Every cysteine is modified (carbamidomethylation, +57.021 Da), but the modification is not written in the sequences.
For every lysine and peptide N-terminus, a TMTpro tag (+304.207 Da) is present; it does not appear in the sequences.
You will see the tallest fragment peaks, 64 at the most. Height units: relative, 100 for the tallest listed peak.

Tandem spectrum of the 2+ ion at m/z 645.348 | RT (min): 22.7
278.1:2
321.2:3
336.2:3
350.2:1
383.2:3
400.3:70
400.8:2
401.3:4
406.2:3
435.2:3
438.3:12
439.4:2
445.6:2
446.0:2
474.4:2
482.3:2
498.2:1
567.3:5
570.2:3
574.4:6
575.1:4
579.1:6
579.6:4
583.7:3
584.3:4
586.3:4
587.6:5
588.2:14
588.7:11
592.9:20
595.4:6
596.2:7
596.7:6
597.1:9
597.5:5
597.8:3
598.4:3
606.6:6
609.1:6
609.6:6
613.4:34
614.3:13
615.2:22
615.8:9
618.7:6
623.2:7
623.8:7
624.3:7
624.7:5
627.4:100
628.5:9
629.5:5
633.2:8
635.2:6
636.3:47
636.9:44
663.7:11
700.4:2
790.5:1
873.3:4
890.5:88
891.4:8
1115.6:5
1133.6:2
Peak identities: 400.3: y4, 890.5: b5, 1115.6: b8 +GPA, 383.2: y4-NH3, 873.3: b5-NH3, 636.3: precursor-H2O++, 891.4: b5 13C
Putative peptide: REANDGPAR (confidence 95%)
Mods: only the fixed ones; Chemical formula: C46[13C]7H89N17[15N]2O18; Calculated monoisotopic mass: 1288.6809 Da; Cleavages seen: 2 of 8; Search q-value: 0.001; Source protein: Helicase-like (KY5_6034, A0A291QHH6); Observed mass: 1288.681 Da; Residues the ladder does not order: R1-D5, G6-A8

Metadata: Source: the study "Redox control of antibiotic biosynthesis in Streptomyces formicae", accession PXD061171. The material is from Streptomyces formicae. Sample conditions: material: whole-cell biomass; medium: SFM agar; time: 5 days growth. The protein sample was treated with trypsin for digestion. Fragmentation by CID; spectra measured on Orbitrap Eclipse. MS2 resolution: low (0.5 m/z tolerance).